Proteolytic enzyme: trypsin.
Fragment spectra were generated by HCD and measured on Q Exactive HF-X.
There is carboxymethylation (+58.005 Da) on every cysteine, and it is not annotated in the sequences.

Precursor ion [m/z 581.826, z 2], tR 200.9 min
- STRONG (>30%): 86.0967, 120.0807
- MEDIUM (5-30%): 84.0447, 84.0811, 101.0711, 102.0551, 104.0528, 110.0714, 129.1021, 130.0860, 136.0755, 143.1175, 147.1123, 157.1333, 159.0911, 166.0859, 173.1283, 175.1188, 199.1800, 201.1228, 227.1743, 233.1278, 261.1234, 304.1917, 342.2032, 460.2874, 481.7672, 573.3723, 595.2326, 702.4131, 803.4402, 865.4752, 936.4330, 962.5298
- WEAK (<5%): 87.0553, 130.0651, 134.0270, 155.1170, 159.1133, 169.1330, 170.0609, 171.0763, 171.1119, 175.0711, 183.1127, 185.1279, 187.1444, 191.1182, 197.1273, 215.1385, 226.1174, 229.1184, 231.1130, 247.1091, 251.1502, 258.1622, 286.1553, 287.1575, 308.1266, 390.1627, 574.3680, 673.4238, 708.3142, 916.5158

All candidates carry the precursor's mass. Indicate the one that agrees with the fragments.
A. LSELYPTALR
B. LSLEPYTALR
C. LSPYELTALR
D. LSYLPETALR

Choice C (LSPYELTALR). b and y ions matched to peaks: 5 for A, 5 for B, 8 for C and 5 for D.

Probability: 99%
Annotation: 175.1188 y1 | 460.2874 y4 | 573.3723 y5 | 702.4131 y6 | 865.4752 y7 | 962.5298 y8 | 481.7672 y8(2+) | 201.1228 b2 | 183.1127 b2-H2O | 173.1283 a2 | 390.1627 internal PYE | 84.0447 Imm-E-H2O | 86.0967 Imm-L/I | 102.0551 Imm-E | 136.0755 Imm-Y